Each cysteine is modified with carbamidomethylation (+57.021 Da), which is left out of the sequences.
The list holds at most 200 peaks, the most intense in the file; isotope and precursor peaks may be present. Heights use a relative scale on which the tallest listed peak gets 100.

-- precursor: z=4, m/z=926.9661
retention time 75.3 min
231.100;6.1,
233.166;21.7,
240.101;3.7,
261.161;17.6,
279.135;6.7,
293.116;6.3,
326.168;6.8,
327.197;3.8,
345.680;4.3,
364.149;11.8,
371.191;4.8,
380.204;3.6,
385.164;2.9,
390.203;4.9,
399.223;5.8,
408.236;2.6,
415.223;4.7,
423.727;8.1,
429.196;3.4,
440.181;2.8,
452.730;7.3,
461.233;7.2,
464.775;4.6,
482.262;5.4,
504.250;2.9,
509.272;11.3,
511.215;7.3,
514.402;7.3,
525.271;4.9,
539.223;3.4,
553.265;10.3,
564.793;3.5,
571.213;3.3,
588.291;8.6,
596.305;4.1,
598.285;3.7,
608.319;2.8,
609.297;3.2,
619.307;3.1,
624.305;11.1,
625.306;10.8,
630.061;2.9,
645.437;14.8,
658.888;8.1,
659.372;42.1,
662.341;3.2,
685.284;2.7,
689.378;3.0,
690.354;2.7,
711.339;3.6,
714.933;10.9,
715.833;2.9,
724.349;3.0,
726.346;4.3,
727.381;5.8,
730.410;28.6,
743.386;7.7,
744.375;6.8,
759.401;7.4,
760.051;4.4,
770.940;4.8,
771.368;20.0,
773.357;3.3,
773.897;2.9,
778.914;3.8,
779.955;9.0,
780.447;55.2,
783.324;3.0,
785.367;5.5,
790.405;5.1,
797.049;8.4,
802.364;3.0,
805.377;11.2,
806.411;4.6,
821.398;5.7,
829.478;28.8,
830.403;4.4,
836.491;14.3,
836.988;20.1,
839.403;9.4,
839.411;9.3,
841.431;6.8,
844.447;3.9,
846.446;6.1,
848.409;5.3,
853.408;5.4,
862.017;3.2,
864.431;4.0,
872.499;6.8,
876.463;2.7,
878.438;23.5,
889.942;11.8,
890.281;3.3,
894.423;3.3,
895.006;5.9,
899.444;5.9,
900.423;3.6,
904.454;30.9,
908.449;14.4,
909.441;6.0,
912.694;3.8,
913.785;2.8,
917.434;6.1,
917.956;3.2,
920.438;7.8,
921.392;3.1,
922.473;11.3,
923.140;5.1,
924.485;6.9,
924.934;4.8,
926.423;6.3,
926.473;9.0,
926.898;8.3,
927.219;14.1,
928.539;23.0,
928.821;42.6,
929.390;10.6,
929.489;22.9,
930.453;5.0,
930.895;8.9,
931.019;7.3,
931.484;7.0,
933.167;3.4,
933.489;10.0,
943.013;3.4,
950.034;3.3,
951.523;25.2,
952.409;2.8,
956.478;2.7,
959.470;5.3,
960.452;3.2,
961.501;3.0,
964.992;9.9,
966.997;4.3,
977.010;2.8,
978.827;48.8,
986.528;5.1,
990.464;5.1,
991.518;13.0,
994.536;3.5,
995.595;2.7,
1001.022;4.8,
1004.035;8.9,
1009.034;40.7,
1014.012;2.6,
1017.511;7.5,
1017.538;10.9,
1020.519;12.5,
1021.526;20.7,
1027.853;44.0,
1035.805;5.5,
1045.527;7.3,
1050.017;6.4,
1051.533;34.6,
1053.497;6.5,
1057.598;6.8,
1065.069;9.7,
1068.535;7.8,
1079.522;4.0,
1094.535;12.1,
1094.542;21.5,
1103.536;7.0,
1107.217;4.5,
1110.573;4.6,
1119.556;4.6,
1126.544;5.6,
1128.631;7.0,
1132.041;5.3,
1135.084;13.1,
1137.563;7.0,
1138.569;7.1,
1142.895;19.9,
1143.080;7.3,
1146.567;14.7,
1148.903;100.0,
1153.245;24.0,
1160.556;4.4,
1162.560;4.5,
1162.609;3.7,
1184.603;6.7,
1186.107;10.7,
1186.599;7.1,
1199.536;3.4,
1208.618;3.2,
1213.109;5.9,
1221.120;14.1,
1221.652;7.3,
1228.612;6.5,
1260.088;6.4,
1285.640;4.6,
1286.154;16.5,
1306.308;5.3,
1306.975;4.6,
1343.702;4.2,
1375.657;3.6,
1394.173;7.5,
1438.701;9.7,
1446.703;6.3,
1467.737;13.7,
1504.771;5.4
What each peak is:
390.203: y3 +ENK
659.372: y6 +GVI
730.410: y7 +A
829.478: y8 +V
464.775: y9^2+ +V
1057.598: y10 +E
1128.631: y11 +A
878.438: y16^2+
841.431: y22^3+
1467.737: y26^2+
978.827: y26^3+
1027.853: y27^3+ +F
1051.533: y28^3+ +A
1094.542: y29^3+ +E
261.161: b2 +FL
553.265: b4 +YE
624.305: b5 +A
771.368: b6 +F
1438.701: b24^2+
959.470: b24^3+
1148.903: b30^3+
743.386: y14-H2O^2+
1068.535: y19-NH3^2+
233.166: a2
525.271: a4
596.305: a5
922.473: prec-H2O^4+
364.149: int YEA
399.223: int AEVV
511.215: int YEAF
Sequence: FLYEAFPVESQLQHFLHDNFNAEVVAGVIENK (90%)
PTMs: none
Molecular formula: C172H250N42O50
Theoretical neutral mass: 3703.8311 Da
Explained intensity: 31%
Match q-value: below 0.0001
Neutral mass: 3703.835 Da

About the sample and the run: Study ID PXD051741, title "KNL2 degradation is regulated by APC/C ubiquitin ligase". Source species: Arabidopsis thaliana. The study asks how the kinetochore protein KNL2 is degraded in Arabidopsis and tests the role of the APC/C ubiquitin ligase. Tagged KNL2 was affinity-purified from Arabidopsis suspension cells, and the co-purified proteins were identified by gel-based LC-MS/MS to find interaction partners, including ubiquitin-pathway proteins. Conditions of this sample: extract: IgG bead affinity purification, in-gel tryptic digest. Digestion was done with trypsin. Spectrometer: maXis.